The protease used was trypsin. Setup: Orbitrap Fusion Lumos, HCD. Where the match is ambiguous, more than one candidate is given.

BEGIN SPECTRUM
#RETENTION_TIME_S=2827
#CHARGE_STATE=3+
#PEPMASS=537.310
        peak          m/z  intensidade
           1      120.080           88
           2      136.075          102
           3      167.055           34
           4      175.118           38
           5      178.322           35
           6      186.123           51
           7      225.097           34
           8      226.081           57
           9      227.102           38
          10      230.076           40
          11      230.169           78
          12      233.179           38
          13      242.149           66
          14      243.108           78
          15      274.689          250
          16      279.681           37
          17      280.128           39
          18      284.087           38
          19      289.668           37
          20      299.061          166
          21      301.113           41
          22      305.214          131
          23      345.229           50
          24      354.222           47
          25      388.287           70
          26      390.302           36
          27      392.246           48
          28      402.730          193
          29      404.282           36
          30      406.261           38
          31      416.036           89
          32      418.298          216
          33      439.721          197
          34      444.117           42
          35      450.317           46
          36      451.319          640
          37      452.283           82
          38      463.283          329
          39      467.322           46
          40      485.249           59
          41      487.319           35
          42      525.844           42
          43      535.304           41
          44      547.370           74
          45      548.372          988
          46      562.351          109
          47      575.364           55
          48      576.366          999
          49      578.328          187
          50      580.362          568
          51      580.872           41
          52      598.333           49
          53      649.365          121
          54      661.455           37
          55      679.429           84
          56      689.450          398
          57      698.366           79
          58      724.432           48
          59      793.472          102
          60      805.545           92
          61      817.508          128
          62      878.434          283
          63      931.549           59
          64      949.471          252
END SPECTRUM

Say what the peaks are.
y2++ = 274.689, internal AND = 301.113, whole tag = 305.214, a1 = 390.302, b1 = 418.298, y1 = 451.319, y2 = 548.372, b2 = 578.328, b3 = 649.365, y3 = 661.455, b5 = 878.434, b6 = 949.471

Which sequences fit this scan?
(tmtpro)-IC(cam)ANDAIPK(tmtpro)
How sure: 99%
Alternative assignments: n/a
Likely interfering peptide: (tmtpro)-SAIIQNVEK(tmtpro), 3+, precursor 537.33. Ions: b2 = 463.283, b3 = 576.366, y2 = 580.362, y3 = 679.429, b4 = 689.450, y4 = 793.472, b5 = 817.508, b6 = 931.549